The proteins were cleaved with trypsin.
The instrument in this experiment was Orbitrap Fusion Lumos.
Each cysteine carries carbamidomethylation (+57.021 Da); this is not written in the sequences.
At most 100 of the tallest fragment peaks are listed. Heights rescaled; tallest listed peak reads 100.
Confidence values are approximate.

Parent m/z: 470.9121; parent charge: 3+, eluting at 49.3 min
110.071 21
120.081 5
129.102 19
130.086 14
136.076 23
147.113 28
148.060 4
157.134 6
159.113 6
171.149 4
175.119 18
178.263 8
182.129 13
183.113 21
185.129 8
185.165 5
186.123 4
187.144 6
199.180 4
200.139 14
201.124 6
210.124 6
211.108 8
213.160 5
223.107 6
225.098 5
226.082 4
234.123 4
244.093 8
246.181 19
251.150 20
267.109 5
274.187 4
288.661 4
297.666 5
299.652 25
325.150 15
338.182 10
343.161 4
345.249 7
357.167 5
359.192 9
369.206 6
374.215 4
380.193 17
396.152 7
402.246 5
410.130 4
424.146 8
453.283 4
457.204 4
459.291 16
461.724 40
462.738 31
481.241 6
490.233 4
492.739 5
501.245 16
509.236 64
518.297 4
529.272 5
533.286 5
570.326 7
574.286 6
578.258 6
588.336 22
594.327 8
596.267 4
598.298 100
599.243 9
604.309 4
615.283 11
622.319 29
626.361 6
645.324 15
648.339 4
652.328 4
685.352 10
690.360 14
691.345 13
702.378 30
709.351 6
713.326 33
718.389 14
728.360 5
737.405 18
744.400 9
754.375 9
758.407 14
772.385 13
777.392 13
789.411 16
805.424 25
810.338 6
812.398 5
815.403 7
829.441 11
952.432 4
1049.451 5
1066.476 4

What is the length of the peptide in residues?
Length: 12 residues.

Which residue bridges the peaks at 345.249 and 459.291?
The interval measures 114.042 and matches asparagine (N), residue mass 114.043.

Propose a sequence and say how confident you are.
{"IHEELSNENVVK": "99%"}

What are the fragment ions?
immonium H	110.071
y1-H2O	129.102
y1-NH3	130.086
y1	147.113
y2	246.181
b2	251.150
internal ENV-H2O	325.150
internal ENV	343.161
y3	345.249
b3	380.193
internal HEE	396.152
internal NENV	457.204
y4	459.291
a4	481.241
b4	509.236
y5-H2O	570.326
y5	588.336
a5	594.327
b5-H2O	604.309
b5	622.319
y6-NH3	685.352
b6-H2O	691.345
y6	702.378
b6	709.351
y7-NH3	772.385
y7	789.411
b8	952.432
b9-NH3	1049.451
b9	1066.476

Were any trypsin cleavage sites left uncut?
No site was missed.